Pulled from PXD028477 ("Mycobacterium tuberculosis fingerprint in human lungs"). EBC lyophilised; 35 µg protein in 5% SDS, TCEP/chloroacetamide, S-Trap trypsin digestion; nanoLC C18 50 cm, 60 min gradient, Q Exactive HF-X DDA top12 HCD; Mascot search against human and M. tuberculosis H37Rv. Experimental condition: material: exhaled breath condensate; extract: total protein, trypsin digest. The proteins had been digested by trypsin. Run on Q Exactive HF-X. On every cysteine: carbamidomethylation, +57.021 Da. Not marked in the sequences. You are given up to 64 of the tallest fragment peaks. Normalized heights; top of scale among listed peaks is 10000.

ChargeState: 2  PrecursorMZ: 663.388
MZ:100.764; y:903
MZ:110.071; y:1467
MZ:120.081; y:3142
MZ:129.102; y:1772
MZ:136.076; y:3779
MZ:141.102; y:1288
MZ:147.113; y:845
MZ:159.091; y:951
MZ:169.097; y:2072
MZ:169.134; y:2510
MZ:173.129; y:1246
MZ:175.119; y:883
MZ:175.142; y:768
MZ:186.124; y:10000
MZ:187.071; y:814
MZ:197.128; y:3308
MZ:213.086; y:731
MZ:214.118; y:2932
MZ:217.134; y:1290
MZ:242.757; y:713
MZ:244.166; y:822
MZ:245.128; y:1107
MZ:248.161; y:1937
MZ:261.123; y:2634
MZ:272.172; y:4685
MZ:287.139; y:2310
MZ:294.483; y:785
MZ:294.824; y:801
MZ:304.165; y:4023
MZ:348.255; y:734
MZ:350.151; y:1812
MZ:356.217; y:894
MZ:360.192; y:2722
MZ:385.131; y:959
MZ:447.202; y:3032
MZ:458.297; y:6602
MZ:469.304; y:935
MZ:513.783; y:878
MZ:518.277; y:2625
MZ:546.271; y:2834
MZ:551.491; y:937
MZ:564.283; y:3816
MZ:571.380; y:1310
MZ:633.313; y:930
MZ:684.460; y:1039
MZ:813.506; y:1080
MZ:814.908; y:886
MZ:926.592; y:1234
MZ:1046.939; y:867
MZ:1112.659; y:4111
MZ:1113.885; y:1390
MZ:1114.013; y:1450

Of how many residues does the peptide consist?
Its length is 12 residues.

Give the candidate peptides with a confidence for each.
NVGEIELLPITK
Assignment confidence: 99%
Next best: n/a

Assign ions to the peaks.
- 147.113: y1
- 248.161: y2
- 458.297: y4
- 571.380: y5
- 684.460: y6
- 813.506: y7
- 926.592: y8
- 1112.659: y10
- 214.118: b2
- 129.102: y1-H2O
- 186.124: a2
- 356.217: IEL internal
- 469.304: IELL internal

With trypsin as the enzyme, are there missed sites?
None present.

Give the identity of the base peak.
mz=186.124; ion=a2; description=the first 2 residues (NV), charge 1+, minus CO

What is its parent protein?
Pyridoxal phosphate homeostasis protein (Rv2148c, P9WFQ7, Mycobacterium tuberculosis), residues 36 to 47.

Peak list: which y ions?
y1, y2, y4, y5, y6, y7, y8 and y10.